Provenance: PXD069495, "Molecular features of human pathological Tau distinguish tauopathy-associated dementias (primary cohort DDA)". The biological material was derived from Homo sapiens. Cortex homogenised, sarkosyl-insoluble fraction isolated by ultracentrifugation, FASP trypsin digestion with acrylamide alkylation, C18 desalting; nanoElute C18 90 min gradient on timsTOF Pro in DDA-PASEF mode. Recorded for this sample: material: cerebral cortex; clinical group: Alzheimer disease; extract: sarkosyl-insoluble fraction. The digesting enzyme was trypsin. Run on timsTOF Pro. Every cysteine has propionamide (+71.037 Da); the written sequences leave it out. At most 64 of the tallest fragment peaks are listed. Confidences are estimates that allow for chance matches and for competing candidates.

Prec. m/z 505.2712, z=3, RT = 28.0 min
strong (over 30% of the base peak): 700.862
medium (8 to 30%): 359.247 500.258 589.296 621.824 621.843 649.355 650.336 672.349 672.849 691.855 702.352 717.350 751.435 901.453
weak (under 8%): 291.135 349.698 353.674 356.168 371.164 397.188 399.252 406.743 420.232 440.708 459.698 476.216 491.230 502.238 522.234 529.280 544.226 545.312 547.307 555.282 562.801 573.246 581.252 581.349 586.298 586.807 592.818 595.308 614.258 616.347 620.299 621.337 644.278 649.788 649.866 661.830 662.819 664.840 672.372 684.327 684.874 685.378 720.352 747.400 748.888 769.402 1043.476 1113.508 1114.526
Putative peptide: IGTANRPMGAGEALR [near certain, 99%]
Mods: none | Chemical formula: C62H108N22O20S | Monoisotopic mass: 1512.7831 Da | Mass error: +5.7 ppm | Explained intensity: 45% | Cleavages seen: 9 of 14 | Source protein: Interleukin enhancer-binding factor 3 (ILF3, Q12906) | Measured neutral mass: 1512.792 Da
Peak assignments: y3 (359.247) | y10^2 (529.280) | y5 (545.312) | y11^2 (586.298) | y6 (616.347) | y12^2 (621.824) | b14-NH3^2 (661.830) | y13^2 (672.349) | y13^2 M+1 (672.849) | y14-H2O^2 (691.855) | y14^2 (700.862) | y9 (901.453)